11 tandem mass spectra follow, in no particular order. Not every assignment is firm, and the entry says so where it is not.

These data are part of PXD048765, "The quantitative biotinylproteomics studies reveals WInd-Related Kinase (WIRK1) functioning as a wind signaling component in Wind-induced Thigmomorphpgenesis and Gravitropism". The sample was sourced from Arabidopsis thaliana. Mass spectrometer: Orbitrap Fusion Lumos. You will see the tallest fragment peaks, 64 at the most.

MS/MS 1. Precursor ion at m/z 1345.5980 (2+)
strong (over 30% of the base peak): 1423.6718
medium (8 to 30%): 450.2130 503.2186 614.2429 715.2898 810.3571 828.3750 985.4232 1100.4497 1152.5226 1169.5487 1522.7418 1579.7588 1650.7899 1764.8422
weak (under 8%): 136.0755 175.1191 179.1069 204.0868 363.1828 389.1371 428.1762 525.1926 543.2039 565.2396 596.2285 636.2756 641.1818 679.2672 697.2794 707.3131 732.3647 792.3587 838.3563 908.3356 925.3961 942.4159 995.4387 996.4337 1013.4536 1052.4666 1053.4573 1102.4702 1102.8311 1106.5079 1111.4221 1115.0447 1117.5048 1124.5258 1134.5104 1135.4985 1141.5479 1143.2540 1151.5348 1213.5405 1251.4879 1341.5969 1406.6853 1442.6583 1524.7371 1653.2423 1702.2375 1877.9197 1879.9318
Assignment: GAES(ph)TDATLNAGVPLIDFMAADSGMR
Certainty: weak, 50%
Runners-up: GAEST(ph)DATLNAGVPLIDFMAADSGMR, weak, 45%
The site of the modification is ambiguous.
Fragment assignments, taking the likeliest candidate: y13 = 1423.6718, y9 = 985.4232, y10 = 1100.4497, y15 = 1579.7588, y4 = 450.2130, b13-H3PO4 = 1169.5487, b7-H3PO4 = 614.2429, y17 = 1764.8422, y16 = 1650.7899, y14 = 1522.7418, b9-H3PO4 = 828.3750, b8-H3PO4 = 715.2898, y7 = 707.3131, y11 = 1213.5405, b11-H3PO4 = 1013.4536, y6 = 636.2756, y8 = 838.3563, y5 = 565.2396, b6-H3PO4 = 543.2039, y1 = 175.1191, b10-H3PO4 = 942.4159, y18 = 1877.9197, b5-H3PO4 = 428.1762, b9-H2O = 908.3356, y3 = 363.1828, b6 = 641.1818, b11 = 1111.4221

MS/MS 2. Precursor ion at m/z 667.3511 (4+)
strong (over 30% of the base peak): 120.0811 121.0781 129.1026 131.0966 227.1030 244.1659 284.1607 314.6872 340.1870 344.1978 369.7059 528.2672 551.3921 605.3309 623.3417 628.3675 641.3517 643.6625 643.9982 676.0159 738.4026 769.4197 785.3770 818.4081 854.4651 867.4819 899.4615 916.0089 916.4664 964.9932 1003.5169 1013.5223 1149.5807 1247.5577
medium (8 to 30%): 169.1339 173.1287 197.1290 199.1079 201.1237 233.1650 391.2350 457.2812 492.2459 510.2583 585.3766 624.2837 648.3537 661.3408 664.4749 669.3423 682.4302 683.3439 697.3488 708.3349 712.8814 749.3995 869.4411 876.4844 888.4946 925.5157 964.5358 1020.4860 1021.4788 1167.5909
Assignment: not identified

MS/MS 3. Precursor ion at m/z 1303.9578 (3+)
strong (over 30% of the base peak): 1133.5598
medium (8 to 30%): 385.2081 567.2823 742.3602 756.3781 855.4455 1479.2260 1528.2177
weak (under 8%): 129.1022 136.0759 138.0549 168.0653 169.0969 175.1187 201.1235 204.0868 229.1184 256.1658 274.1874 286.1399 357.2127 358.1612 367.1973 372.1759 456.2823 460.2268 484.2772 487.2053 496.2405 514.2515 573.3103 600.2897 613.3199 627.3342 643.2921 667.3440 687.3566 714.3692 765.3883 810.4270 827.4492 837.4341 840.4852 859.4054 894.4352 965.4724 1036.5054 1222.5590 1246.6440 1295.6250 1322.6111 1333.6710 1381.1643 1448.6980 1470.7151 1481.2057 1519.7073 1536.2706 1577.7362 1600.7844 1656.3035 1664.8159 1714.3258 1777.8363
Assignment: VGVEVEELPVSESLKVGS(ph)VDAEEDSIPAAESQFEVR
Certainty: very weak, 35%
Runners-up: VGVEVEELPVSES(ph)LKVGSVDAEEDSIPAAESQFEVR, very weak, 30%; VGVEVEELPVS(ph)ESLKVGSVDAEEDSIPAAESQFEVR, very weak, 30%
The site of the modification is ambiguous.
Fragment assignments, taking the likeliest candidate: y10 = 1133.5598, y28-H3PO4^2 = 1479.2260, b8 = 855.4455, b4 = 385.2081, y10^2 = 567.2823, y28^2 = 1528.2177, b7 = 742.3602, y6 = 765.3883, b5 = 484.2772, b6 = 613.3199, y8 = 965.4724, y12 = 1333.6710, int GVE = 286.1399, y1 = 175.1187, y11 = 1246.6440, y13 = 1448.6980, y7 = 894.4352, a5 = 456.2823, a4 = 357.2127, a8 = 827.4492, b3 = 256.1658, y9 = 1036.5054, b4-H2O = 367.1973, a2 = 129.1022, y28-NH3^2 = 1519.7073, y26-H3PO4^2 = 1381.1643, int EVE = 358.1612, y12^2 = 667.3440, y2 = 274.1874, b8-H2O = 837.4341, a7 = 714.3692, int VE = 229.1184, y14 = 1577.7362, int SL = 201.1235, int PA = 169.0969, y31-H3PO4^2 = 1664.8159, int EEL = 372.1759, int EVEE = 487.2053, y16 = 1777.8363

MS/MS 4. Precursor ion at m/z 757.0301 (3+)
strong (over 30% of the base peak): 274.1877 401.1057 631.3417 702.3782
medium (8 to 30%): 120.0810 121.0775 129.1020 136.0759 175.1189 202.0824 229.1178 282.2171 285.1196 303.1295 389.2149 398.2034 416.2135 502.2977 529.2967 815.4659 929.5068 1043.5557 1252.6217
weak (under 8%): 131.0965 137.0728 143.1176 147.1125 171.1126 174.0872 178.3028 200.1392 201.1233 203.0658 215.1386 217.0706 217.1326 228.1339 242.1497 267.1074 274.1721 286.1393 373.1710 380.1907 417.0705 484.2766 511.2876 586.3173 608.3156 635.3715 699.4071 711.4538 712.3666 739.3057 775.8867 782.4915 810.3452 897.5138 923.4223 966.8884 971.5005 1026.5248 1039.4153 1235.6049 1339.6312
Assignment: NSTLLGLDSSS(ph)ANNLAELDVR
Certainty: weak, 40%
Runners-up: NSTLLGLDSS(ph)SANNLAELDVR, very weak, 30%; NSTLLGLDS(ph)SSANNLAELDVR, very weak, 25%
The site of the modification is ambiguous.
Fragment assignments, taking the likeliest candidate: y6 = 702.3782, y2 = 274.1877, y5 = 631.3417, b4-H2O = 398.2034, b3-H2O = 285.1196, y4 = 502.2977, b2 = 202.0824, y3 = 389.2149, y7 = 815.4659, y8 = 929.5068, y9 = 1043.5557, b3 = 303.1295, b4 = 416.2135, y1 = 175.1189, b5 = 529.2967, int LD = 229.1178, int GLD = 286.1393, int GLDS = 373.1710, int TL = 215.1386, int LG = 171.1126, b5-H2O = 511.2876, a2 = 174.0872, int NL = 228.1339, b7 = 699.4071, int LD-CO = 201.1233, int LG-CO = 143.1176, int DS = 203.0658, b6 = 586.3173, y9-NH3 = 1026.5248, int NL-CO = 200.1392

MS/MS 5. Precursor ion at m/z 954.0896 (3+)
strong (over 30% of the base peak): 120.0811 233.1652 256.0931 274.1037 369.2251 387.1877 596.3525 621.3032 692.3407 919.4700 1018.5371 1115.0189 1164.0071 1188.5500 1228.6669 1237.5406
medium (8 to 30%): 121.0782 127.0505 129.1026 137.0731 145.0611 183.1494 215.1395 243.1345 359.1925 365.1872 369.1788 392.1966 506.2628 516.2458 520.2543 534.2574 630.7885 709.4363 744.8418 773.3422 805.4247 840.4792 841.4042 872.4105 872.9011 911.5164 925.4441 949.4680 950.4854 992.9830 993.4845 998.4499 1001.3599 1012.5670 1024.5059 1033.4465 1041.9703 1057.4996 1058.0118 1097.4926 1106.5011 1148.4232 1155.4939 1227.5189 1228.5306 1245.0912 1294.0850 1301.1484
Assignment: GSELFDESNSDHFS(ph)PIVNLATQNMK
Certainty: strong, 90%
Runners-up: GSELFDESNS(ph)DHFSPIVNLATQNMK, very weak, 5%
The site of the modification is ambiguous.
Bond coverage: 15 of 24; Residues whose order the peaks leave open: G1-S2, N9-S14, P15-I16, N23-K25
Fragment assignments, taking the likeliest candidate: b3-H2O = 256.0931, b3 = 274.1037, y8 = 919.4700, y21^2 = 1237.5406, y20^2 = 1164.0071, y21-H3PO4^2 = 1188.5500, y9 = 1018.5371, y6 = 692.3407, y11 = 1228.6669, y5 = 621.3032, imm F = 120.0811, b4 = 387.1877, y20-H3PO4^2 = 1115.0189, b2-H2O = 127.0505, y18^2 = 1041.9703, y19^2 = 1106.5011, b2 = 145.0611, y18-H3PO4^2 M+1 = 993.4845, a4 = 359.1925, y7 = 805.4247, y19-H3PO4^2 M+1 = 1058.0118, y3 = 392.1966, y20-NH3^2 = 1155.4939, int EL = 243.1345, b4-H2O = 369.1788, y19-H2O^2 = 1097.4926, y1-H2O = 129.1026, a5 = 506.2628, b5 = 534.2574, y18-H3PO4^2 = 992.9830, y19-H3PO4^2 = 1057.4996, y22^2 = 1294.0850, y22-H3PO4^2 = 1245.0912, y21-H2O^2 = 1228.5306, y4 = 520.2543, int EL-CO = 215.1395, y17-H3PO4^2 = 949.4680, y17^2 = 998.4499, b5-H2O = 516.2458

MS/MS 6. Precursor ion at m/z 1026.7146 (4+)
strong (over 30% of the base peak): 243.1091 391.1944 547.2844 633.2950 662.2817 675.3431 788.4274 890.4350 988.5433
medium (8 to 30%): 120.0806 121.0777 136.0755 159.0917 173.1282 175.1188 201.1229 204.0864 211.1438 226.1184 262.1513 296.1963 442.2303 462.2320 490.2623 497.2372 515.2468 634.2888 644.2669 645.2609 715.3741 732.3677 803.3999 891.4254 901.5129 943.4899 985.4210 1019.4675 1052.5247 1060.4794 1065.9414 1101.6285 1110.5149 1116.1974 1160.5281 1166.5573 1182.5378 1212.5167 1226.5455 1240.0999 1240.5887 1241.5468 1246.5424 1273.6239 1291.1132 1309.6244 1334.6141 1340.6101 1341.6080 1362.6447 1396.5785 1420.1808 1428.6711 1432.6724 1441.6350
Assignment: none found

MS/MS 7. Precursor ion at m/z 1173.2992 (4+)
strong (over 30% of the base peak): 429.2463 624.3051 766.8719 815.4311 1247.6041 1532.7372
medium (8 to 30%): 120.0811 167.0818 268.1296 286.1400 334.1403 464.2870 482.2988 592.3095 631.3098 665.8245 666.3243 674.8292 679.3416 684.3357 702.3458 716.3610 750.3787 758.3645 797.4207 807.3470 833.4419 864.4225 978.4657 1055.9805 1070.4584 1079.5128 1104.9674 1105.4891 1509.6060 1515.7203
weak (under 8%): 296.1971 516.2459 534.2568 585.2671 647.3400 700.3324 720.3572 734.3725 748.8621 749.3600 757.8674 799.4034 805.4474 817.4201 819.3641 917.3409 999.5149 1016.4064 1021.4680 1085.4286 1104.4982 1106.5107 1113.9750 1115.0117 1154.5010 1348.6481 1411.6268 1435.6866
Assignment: unassigned

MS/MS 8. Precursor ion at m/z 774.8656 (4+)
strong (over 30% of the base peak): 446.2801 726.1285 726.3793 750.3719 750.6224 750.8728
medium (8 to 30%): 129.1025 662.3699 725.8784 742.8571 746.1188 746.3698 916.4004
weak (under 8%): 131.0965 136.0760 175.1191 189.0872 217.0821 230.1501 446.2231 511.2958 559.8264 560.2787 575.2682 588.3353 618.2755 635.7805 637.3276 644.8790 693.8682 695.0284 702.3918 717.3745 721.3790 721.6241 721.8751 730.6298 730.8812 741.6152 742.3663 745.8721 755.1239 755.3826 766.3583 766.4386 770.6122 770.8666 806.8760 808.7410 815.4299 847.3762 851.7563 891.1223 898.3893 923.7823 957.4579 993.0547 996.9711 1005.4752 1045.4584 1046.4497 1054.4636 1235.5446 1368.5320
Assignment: not identified

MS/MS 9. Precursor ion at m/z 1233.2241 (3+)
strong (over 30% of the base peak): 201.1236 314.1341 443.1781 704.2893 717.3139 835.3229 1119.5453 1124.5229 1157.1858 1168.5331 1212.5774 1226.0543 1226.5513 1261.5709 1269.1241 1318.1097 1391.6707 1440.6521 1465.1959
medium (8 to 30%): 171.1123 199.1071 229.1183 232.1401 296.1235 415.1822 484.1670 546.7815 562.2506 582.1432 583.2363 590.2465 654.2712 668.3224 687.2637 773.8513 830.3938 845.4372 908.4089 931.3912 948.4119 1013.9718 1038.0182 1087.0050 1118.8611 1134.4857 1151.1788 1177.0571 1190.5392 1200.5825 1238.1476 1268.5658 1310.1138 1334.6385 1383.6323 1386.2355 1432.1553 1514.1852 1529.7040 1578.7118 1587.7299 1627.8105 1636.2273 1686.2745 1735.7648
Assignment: DIPTDEFNMLADYEQQQLLNEYSNALSRS(ph)GR
Certainty: weak, 45%
Runners-up: DIPTDEFNMLADYEQQQLLNEYSNALS(ph)RSGR, very weak, 30%; DIPTDEFNMLADYEQQQLLNEYS(ph)NALSRSGR, very weak, 25%
The site of the modification is ambiguous.
Fragment assignments, taking the likeliest candidate: a2 = 201.1236, y29^3 = 1157.1858, y22^2 = 1318.1097, y20^2 M+1 = 1226.5513, y19-H3PO4^2 = 1119.5453, y21-H3PO4^2 = 1212.5774, int PTDE = 443.1781, y22-H3PO4^2 = 1269.1241, int PTD = 314.1341, y21^2 = 1261.5709, y24^2 = 1440.6521, y19^2 = 1168.5331, y24-H3PO4^2 = 1391.6707, y25-H3PO4^2 = 1465.1959, y20^2 = 1226.0543, int PTDEFN = 704.2893, y12^2 = 717.3139, y23^2 = 1383.6323, int PTDEF = 590.2465, y23-H3PO4^2 = 1334.6385, y2 = 232.1401, y25^2 = 1514.1852, y20-H3PO4^2 = 1177.0571, y13^2 = 773.8513, y27^2 = 1636.2273, int PT = 199.1071, y29-H3PO4^2 = 1686.2745, y12-H3PO4^2 = 668.3224, b2 = 229.1183, int PT-CO = 171.1123, int PTD-H2O = 296.1235, y17-NH3^2 = 1013.9718, y14^2 = 830.3938, y18^2 = 1087.0050, y15-H3PO4^2 = 845.4372, y26^2 = 1578.7118, y10-H3PO4^2 = 546.7815, y18-H3PO4^2 = 1038.0182, y10 = 1190.5392, y24-NH3^2 = 1432.1553

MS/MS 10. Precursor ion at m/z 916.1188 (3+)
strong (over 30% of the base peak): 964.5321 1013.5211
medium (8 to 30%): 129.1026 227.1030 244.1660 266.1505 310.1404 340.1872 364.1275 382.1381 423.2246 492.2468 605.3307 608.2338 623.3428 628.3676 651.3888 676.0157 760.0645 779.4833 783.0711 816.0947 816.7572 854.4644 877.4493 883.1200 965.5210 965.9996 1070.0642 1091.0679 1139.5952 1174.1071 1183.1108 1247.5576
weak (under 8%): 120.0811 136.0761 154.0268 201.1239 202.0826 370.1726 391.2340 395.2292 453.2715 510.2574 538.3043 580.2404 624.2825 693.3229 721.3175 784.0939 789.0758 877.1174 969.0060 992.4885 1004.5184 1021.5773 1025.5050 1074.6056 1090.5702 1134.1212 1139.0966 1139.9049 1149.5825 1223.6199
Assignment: no confident match

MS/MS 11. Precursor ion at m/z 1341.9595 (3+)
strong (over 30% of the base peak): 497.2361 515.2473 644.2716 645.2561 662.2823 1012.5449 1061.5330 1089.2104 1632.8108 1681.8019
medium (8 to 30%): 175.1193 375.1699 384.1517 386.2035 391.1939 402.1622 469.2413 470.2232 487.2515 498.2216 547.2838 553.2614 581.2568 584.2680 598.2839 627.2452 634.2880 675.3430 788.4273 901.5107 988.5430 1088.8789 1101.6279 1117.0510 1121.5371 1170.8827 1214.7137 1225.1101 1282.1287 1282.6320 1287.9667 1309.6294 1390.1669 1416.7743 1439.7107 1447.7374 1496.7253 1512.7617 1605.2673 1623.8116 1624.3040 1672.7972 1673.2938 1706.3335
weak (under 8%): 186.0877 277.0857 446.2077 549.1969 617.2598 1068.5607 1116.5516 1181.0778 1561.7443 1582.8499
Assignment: ESANLM(ox)PGSENVSENAQQPTRS(ph)PSSDLLSILQGVTDR
Certainty: weak, 55%
Runners-up: ESANLM(ox)PGSENVSENAQQPTRSPS(ph)SDLLSILQGVTDR, very weak, 35%; ESANLM(ox)PGSENVSENAQQPT(ph)RSPSSDLLSILQGVTDR, very weak, 5%
The site of the modification is ambiguous.
Fragment assignments, taking the likeliest candidate: y31-H3PO4^2 = 1632.8108, b5-H2O = 497.2361, y31^2 = 1681.8019, b6 = 662.2823, y19^2 = 1061.5330, b6-NH3 = 645.2561, b5 = 515.2473, b6-H2O = 644.2716, y19-H3PO4^2 = 1012.5449, y9 = 988.5430, y1 = 175.1193, y5 = 547.2838, y7 = 788.4273, b6-CH4SO = 598.2839, y31-NH3^2 = 1673.2938, b4-H2O = 384.1517, y23^2 M+1 = 1282.6320, y25^2 = 1390.1669, b4 = 402.1622, y11 = 1214.7137, y3 = 391.1939, y6 = 675.3430, y20-NH3^2 = 1117.0510, int PGSENV = 584.2680, b5-NH3 = 498.2216, y10 = 1101.6279, a5 = 487.2515, y27^2 = 1496.7253, int NLM(ox) = 375.1699, y8 = 901.5107, y27-H3PO4^2 = 1447.7374, y22^2 = 1225.1101, y13 = 1416.7743, a6 = 634.2880, y32-H3PO4^2 = 1706.3335, y31-H2O^2 = 1672.7972, y23^2 = 1282.1287, y7-NH3^2 = 386.2035, y26^2 = 1439.7107, y20-H2O^2 = 1116.5516, int AN = 186.0877, int ANLM(ox) = 446.2077, y15-H2O = 1582.8499, y21-NH3^2 = 1181.0778